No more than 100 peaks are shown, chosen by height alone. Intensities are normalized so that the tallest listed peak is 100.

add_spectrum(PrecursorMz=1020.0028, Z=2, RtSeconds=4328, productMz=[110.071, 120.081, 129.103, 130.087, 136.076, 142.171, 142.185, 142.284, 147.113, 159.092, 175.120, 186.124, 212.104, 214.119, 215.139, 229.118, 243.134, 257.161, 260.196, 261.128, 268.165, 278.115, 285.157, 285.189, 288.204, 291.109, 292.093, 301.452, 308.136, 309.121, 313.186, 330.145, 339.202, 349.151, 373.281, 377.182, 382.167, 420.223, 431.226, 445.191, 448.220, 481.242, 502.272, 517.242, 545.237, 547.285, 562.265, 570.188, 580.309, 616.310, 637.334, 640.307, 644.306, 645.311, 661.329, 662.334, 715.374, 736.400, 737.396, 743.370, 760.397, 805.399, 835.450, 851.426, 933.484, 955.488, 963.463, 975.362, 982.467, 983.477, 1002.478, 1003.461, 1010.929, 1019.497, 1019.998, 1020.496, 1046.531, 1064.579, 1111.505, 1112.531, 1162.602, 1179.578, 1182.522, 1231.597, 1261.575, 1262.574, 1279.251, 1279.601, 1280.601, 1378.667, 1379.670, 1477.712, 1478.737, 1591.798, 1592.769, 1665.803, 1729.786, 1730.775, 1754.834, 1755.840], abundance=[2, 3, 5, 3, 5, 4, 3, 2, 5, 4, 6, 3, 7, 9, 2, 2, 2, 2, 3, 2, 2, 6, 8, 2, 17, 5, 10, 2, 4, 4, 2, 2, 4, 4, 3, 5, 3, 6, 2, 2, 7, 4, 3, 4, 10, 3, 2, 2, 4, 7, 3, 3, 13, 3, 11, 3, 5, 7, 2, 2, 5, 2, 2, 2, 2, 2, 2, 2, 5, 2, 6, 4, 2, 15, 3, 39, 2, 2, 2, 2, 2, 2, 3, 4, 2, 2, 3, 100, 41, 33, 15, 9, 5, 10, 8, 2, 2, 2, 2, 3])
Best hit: GGVAYNVVPAEMDVSFDLR
Estimated confidence: 99%
Other possibilities: none found
PTMs: none; Chemical formula: C90H139N23O29S; Calculated monoisotopic mass: 2037.9830 Da; Intensity explained: 62%; Backbone bonds with an ion: 13 of 18; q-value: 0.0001
Identified fragments: y1 (175.120), y2 (288.204), y5 (637.334), y6 (736.400), y7 (851.426), y8 (982.467), y9 (1111.505), y11 (1279.601), y11++ (640.307), y12 (1378.667), y13 (1477.712), y14 (1591.798), y15 (1754.834), b3 (214.119), b4 (285.157), b5 (448.220), b6 (562.265), b7 (661.329), b8 (760.397), y11-H2O (1261.575), b6-NH3 (545.237), b7-NH3 (644.306), b8-NH3 (743.370), a3 (186.124), a4 (257.161), a5 (420.223), p++ (1019.998), internal-DL (229.118), internal-VPA (268.165), internal-YN (278.115), internal-NVV (313.186), internal-AYN (349.151), internal-YNV (377.182), F immonium (120.081), Y immonium (136.076), b7-NH3 iso1 (645.311), b7 iso1 (662.334), y8 iso1 (983.477), y11-H2O iso1 (1262.574), y11 iso1 (1280.601), y12 iso1 (1379.670), y15 iso1 (1755.840)

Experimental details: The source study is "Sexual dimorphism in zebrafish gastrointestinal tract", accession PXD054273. The specimen is from Danio rerio. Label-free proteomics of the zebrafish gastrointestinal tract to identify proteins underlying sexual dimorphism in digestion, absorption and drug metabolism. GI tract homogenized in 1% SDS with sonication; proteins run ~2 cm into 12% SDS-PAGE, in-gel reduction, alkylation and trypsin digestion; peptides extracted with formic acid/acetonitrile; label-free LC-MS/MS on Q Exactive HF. Sample details: material: gastrointestinal tract. The protein sample was treated with trypsin for digestion. Peptides were fragmented with HCD and the spectra were recorded on Q Exactive HF.